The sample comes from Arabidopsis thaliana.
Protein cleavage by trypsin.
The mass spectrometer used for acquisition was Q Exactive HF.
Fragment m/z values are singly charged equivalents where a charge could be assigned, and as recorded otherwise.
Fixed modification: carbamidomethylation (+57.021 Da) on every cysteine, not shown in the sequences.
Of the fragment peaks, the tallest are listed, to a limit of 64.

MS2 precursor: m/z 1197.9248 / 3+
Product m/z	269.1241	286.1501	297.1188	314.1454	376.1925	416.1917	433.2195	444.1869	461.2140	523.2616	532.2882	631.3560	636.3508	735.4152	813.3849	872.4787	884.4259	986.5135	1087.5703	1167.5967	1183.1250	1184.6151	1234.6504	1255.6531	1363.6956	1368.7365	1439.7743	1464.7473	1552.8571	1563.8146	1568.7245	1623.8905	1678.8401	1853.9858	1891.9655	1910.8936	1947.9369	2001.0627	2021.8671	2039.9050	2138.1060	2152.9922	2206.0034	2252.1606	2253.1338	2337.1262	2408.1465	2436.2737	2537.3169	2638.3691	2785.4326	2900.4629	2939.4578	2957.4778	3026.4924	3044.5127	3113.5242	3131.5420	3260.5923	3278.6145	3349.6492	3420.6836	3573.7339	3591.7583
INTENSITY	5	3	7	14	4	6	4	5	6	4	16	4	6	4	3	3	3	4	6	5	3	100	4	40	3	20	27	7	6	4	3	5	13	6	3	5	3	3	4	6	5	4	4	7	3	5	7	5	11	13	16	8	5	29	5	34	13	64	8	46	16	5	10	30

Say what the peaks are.
mz,ion
286.15,a4
297.12,b4-NH3
314.15,b4
376.19,y3
433.22,a5
444.19,b5-NH3
461.21,b5
523.26,y4
636.35,y5
735.42,y6
872.48,y7
986.51,y8
1087.57,y9
1167.60,y10-NH3
1183.13,y21++
1184.62,y10
1255.65,y11
1368.74,y12
1439.77,y13
1552.86,y14
1623.89,y15
1853.99,y17
2001.06,y18
2039.91,b20
2138.11,y19
2152.99,b21
2206.00,b22-H2O
2252.16,y20
2337.13,b23
2408.15,b24
2436.27,y22
2537.32,y23
2638.37,y24
2785.43,y25
2900.46,y26
2939.46,y27-H2O
2957.48,y27
3026.49,y28-H2O
3044.51,y28
3113.52,y29-H2O
3131.54,y29
3260.59,y30-H2O
3278.61,y30
3349.65,y31
3420.68,y32
3591.76,prec

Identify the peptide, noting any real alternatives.
GNAAFSSGDFTTAINHFTEAIALAPTNHVLFSNR, probability 0.99

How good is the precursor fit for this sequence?
Calculation gives m/z 1197.9254, hence an error of -0.5 ppm.